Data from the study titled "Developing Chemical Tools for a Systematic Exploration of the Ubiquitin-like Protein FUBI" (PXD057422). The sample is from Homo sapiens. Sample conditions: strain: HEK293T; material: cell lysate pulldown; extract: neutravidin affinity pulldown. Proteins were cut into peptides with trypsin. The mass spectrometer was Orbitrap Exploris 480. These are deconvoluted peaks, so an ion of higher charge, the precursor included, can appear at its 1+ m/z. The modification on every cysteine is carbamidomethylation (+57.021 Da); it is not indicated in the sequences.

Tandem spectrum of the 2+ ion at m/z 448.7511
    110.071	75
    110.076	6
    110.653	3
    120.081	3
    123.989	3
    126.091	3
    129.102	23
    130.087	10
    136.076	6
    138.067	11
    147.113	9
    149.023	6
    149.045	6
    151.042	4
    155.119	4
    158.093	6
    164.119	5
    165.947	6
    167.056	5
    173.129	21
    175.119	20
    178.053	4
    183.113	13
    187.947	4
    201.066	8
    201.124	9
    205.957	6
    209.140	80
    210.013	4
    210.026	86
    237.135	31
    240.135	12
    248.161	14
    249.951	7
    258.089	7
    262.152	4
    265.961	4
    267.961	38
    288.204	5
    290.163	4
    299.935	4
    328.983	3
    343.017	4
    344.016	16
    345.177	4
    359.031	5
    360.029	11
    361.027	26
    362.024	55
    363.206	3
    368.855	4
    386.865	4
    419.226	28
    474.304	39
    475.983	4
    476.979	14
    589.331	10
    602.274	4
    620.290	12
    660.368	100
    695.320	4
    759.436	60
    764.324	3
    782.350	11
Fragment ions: 110.07 (imm H); 158.09 (y1-NH3); 173.13 (internal SL-CO); 175.12 (y1); 183.11 (internal SL-H2O); 201.12 (internal SL); 209.14 (a2); 237.14 (b2); 288.20 (y2); 290.16 (b3-H2O); 474.30 (y4); 589.33 (y5); 660.37 (y6); 759.44 (y7)
Candidates, best first:
1. HVADVSLR	99%
Mods: none | Source protein: Acetyl-CoA carboxylase 1 (ACACA, Q13085) | Protein positions: 638-645 | Protein's organism: Homo sapiens | Precursor neutral mass: 895.488 Da | Termini: one end was not made by the enzyme